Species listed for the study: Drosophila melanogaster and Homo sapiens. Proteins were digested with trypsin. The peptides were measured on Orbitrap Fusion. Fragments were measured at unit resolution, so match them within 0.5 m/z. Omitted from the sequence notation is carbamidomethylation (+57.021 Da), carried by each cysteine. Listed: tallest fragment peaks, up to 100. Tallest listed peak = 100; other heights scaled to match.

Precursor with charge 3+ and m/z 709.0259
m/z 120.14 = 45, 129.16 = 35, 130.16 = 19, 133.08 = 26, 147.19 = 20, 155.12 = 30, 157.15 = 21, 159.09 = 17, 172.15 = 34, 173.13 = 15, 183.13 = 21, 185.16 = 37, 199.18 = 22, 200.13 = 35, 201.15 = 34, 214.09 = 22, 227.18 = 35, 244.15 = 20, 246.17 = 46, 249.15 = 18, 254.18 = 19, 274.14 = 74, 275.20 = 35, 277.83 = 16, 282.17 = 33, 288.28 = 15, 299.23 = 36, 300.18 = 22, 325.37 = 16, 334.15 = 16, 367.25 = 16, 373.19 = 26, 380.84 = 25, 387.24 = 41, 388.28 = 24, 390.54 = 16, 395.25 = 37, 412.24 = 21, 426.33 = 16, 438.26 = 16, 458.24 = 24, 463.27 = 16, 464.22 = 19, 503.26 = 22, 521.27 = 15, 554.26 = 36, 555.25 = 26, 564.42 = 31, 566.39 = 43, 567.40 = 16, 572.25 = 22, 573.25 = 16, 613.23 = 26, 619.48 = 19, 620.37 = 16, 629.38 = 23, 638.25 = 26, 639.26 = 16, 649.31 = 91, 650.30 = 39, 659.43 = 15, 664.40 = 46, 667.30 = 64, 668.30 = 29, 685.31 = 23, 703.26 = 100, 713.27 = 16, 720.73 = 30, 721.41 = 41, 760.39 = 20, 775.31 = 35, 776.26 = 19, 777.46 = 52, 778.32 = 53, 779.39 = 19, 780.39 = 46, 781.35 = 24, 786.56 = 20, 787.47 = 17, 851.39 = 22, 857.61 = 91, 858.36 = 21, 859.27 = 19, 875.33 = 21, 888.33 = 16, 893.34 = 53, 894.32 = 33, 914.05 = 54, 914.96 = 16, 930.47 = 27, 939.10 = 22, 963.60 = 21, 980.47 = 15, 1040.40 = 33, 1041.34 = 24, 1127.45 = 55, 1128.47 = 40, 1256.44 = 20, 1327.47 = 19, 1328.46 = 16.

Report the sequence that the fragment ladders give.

The precursor ion (m/z 709.0259, charge 3+) has a neutral mass of 2124.056 Da.

From a start of water plus a proton (19.018), the y ions read from the C-terminal end:
y1 147.19: +128.17 = K/Q
y3 438.26: +291.07 = maybe C(+57.02) + M, or K/Q + Y; order not shown
y5 649.31: +211.05 = maybe N + P; order not shown
y6 778.32: +129.01 = E
y7 893.34: +115.02 = D
y8 1040.40: +147.06 = F
y9 1127.45: +87.05 = S
y10 1256.44: +128.99 = E
y11 1327.47: +71.03 = A
Whole peptide (MH+) minus the last y ion: 797.59 = a gap of unknown composition

b ladder, starting at 1.007 for a proton, read from the N-terminus:
b2 200.13: +199.12 = maybe A + K/Q; order not shown
b3 299.23: +99.10 = V
b4 412.24: +113.01 = L/I
b5 572.25: +160.01 = C(+57.02)
b6 685.31: +113.06 = L/I

Joining the ladders at b 685.31 and y 1327.47: 113.29 = L/I

What the steps support is (199.12 Da)VLCLLAESFDE(211.05 Da)(291.07 Da)(K/Q); they leave the rest open. Each L may be isoleucine.

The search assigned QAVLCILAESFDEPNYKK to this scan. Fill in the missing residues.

QA weighs 199.096, for the gap of 199.12.
PN weighs 211.096, for the gap of 211.05.
YK weighs 291.158, for the gap of 291.07.
The whole peptide comes to 2124.056 Da, against 2124.056 measured.

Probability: 0.99
Labelled peaks:
* 120.14 = imm. F
* 147.19 = y(1)
* 172.15 = a(2)
* 200.13 = b(2)
* 299.23 = b(3)
* 325.37 = y(5)(2+)
* 412.24 = b(4)
* 438.26 = y(3)
* 554.26 = b(5)-H2O
* 564.42 = y(9)(2+)
* 572.25 = b(5)
* 649.31 = y(5)
* 650.30 = y(5)+i
* 664.40 = y(11)(2+)
* 667.30 = b(6)-H2O
* 685.31 = b(6)
* 703.26 = p-H2O(3+)
* 720.73 = y(12)(2+)
* 760.39 = y(6)-H2O
* 777.46 = y(13)(2+)
* 778.32 = y(6)
* 779.39 = y(6)+i
* 780.39 = b(7)-H2O
* 851.39 = b(8)-H2O
* 857.61 = y(14)(2+)
* 875.33 = y(7)-H2O
* 893.34 = y(7)
* 894.32 = y(7)+i
* 914.05 = y(15)(2+)
* 963.60 = y(16)(2+)
* 980.47 = b(9)-H2O
* 1040.40 = y(8)
* 1041.34 = y(8)+i
* 1127.45 = y(9)
* 1128.47 = y(9)+i
* 1256.44 = y(10)
* 1327.47 = y(11)
* 1328.46 = y(11)+i